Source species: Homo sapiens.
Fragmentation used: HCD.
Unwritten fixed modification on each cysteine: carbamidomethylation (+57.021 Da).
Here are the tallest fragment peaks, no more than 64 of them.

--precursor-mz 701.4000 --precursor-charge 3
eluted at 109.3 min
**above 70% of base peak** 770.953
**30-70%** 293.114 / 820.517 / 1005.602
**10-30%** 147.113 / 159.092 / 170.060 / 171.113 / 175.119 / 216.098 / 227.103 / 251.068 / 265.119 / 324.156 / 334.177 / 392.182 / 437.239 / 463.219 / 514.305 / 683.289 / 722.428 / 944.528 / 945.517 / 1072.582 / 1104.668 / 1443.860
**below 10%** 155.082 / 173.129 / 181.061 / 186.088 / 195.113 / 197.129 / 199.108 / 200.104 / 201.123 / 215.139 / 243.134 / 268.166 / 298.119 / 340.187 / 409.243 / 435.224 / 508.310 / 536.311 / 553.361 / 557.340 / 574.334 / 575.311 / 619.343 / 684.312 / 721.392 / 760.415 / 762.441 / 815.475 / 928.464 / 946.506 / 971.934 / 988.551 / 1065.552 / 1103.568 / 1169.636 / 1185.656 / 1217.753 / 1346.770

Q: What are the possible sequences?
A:
- AVYEVPPELVGQPAVHLKR	0.99

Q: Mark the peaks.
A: 175.119 (y(1)), 553.361 (y(4)), 820.517 (y(7)), 1005.602 (y(9)), 1104.668 (y(10)), 1217.753 (y(11)), 1443.860 (y(13)), 722.428 (y(13)²⁺), 770.953 (y(14)²⁺), 171.113 (b(2)), 334.177 (b(3)), 463.219 (b(4)), 762.441 (y(14)-NH3²⁺), 435.224 (a(4)), 186.088 (int GQ), 195.113 (int PP), 197.129 (int VP), 199.108 (int PE-CO), 215.139 (int EL-CO), 227.103 (int PE), 243.134 (int EL), 265.119 (int YE-CO), 268.166 (int PAV), 293.114 (int YE), 324.156 (int PPE), 340.187 (int PEL), 392.182 (int VYE), 437.239 (int PPEL), 536.311 (int PPELV)

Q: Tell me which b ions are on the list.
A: b2, b3 and b4.

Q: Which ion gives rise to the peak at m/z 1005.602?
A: m/z 1005.602 is labelled y(9), which refers to the last 9 residues (GQPAVHLKR), charge 1+.